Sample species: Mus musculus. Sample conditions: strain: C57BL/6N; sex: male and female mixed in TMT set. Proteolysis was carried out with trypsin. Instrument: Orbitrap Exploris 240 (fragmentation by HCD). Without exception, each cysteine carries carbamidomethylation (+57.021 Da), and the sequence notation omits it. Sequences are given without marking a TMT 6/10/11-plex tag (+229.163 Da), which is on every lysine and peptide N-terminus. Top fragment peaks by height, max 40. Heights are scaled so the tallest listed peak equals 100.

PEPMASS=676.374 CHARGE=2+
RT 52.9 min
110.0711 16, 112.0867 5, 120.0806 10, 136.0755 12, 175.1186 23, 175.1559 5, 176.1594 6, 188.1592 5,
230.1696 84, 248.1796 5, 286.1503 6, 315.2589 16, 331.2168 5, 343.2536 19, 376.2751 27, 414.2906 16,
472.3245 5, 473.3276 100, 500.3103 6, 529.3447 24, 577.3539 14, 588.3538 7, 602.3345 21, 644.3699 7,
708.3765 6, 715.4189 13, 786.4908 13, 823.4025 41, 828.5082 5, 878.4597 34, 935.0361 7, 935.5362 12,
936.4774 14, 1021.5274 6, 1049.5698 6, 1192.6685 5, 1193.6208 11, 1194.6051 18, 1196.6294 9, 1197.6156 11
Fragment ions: y1 +R at 175.12; y4 +LIQ at 529.34; y5 +D at 644.37; y8 +TFE at 1021.53; b1 +T at 331.22; b4 +TFE at 708.38; b5 +D at 823.40; b6 +L at 936.48; b7 +I at 1049.57; y2-NH3 at 286.15; imm. R-NH3 at 112.09; imm. F at 120.08; whole tag at 230.17
Candidate peptides:
1. TTFEDLIQR	near certain
Modified residues: only the fixed ones
Formula: C57[13C]4H99N14[15N]O19
Theoretical neutral mass: 1350.7346 Da
Intensity explained: 36%
Protein match: Protein transport protein Sec31A (Sec31a, Q3UPL0)
Protein's organism: Mus musculus